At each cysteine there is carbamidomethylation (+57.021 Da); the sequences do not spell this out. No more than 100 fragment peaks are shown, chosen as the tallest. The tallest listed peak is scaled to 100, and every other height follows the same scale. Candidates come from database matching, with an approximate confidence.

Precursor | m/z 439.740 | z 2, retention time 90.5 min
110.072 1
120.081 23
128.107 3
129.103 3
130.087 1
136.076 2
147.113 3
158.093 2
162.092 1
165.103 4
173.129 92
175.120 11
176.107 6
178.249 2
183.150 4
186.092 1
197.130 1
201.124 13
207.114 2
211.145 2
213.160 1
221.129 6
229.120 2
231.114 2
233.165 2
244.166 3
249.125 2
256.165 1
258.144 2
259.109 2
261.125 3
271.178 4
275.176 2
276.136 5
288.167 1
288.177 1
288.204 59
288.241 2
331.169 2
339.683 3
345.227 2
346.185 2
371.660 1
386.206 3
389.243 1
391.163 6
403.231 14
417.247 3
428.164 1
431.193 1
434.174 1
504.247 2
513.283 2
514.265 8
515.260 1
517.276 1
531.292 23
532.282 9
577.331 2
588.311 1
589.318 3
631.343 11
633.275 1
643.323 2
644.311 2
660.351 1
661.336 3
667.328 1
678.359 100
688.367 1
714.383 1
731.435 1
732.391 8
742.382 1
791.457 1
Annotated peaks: 175.120 y(1) +R, 288.204 y(2) +L, 403.231 y(3) +D, 531.292 y(4) +Q, 678.359 y(5) +F, 339.683 y(5)^2, 201.124 b(2) +SI, 158.093 y(1)-17, 271.178 y(2)-17, 386.206 y(3)-17, 513.283 y(4)-18, 514.265 y(4)-17, 660.351 y(5)-18, 661.336 y(5)-17, 331.169 y(5)-17^2, 173.129 a(2), 229.120 internal DL, 276.136 internal FQ, 391.163 internal FQD, 504.247 internal IFQD, 120.081 F immonium
Candidate: SIFQDLR - 99%
Modifications: none; Calculated monoisotopic mass: 877.4658 Da; Share of listed intensity explained: 74%; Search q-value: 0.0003; Protein match: Cytosolic purine 5'-nucleotidase (ntfc-1, Q95X21); Measured neutral mass: 877.465 Da; Residues the ladder does not order: S1-I2

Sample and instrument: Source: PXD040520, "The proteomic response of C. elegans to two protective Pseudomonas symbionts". The sample comes from Caenorhabditis elegans. Conditions of this sample: material: whole body; genotype: wild type; treatment: Escherichia coli OP50 (control); time: 12 h post L4 (young adult); medium: peptone-free medium plates. The digesting enzyme was trypsin. Instrument: Orbitrap Fusion Lumos (fragmentation by HCD).